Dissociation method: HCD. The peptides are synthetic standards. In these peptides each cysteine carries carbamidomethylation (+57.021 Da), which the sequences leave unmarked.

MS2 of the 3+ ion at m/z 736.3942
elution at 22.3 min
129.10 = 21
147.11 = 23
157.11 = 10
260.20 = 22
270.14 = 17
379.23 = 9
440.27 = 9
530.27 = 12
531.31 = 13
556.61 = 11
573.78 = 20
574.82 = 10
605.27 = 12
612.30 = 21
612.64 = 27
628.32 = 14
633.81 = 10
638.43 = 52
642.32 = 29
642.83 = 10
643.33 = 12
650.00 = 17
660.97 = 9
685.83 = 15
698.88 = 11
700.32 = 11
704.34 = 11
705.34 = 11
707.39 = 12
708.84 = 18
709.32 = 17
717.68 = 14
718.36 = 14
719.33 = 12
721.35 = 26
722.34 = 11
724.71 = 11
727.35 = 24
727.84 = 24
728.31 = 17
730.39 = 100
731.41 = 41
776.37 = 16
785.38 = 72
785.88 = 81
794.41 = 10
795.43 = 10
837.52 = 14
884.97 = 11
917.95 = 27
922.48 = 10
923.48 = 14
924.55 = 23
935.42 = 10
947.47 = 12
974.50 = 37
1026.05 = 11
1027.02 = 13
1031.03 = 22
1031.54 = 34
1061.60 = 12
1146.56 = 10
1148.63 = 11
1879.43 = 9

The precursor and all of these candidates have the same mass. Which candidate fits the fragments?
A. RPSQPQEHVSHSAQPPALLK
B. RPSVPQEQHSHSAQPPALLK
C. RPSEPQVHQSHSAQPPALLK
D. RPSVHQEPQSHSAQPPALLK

B, which is RPSVPQEQHSHSAQPPALLK.

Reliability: high
Peak labels: 129.10: y1-H2O, 147.11: y1, 260.20: y2, 379.23: int. PPAL, 440.27: b4, 530.27: b9++, 531.31: y10++, 573.78: b10++, 574.82: y11++, 633.81: b11-NH3++, 638.43: y6, 642.32: b11++, 685.83: b12++, 698.88: y13-NH3++, 707.39: y13++, 721.35: b13++, 730.39: p-H2O+++, 776.37: b14-H2O++, 785.38: b14++, 785.88: b14++ isotope, 794.41: b7, 837.52: y8, 917.95: b17++, 922.48: b8, 924.55: y9, 974.50: b18++, 1026.05: y19++, 1031.03: b19++, 1061.60: y10, 1146.56: b10, 1148.63: y11